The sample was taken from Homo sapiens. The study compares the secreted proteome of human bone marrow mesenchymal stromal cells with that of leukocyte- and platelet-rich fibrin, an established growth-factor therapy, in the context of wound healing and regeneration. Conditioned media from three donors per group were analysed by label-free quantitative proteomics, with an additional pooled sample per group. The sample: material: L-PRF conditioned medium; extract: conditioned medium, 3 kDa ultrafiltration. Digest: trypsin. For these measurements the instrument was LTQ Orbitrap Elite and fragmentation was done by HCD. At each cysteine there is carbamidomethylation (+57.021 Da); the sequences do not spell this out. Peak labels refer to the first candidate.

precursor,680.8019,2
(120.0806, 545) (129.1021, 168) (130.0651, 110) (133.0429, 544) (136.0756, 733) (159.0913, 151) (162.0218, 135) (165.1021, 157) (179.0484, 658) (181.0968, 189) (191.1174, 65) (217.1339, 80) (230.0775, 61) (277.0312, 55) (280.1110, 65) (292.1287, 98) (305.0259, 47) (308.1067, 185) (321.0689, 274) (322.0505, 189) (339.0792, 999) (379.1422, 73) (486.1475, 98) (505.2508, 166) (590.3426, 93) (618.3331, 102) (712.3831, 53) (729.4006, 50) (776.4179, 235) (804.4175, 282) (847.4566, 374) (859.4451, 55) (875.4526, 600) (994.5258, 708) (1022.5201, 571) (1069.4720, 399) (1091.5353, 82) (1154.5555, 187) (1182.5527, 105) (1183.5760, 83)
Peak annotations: 179.0484 -> y1+; 339.0792 -> y2+; 486.1475 -> y3+; 1069.4720 -> y8+; 292.1287 -> b2+; 505.2508 -> b4+; 618.3331 -> b5+; 804.4175 -> b6+; 875.4526 -> b7+; 1022.5201 -> b8+; 1182.5527 -> b9+; 321.0689 -> y2-H2O+; 590.3426 -> a5+; 776.4179 -> a6+; 847.4566 -> a7+; 994.5258 -> a8+; 1154.5555 -> a9+; 280.1110 -> int FC-CO; 308.1067 -> int FC; 379.1422 -> int AFC; 120.0806 -> F immonium; 133.0429 -> C(cam) immonium; 136.0756 -> Y immonium; 159.0913 -> W immonium
ID: YQGRLWAFCC
Conf.: 0.99
Alternatives: none found
Modifications: only the fixed ones
Chemical formula: C61H85N17O15S2
Monoisotopic mass: 1359.5852 Da
Bond coverage: 7 of 9
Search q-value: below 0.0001
Observed mass: 1359.589 Da
Peptide ends: one end was not made by the enzyme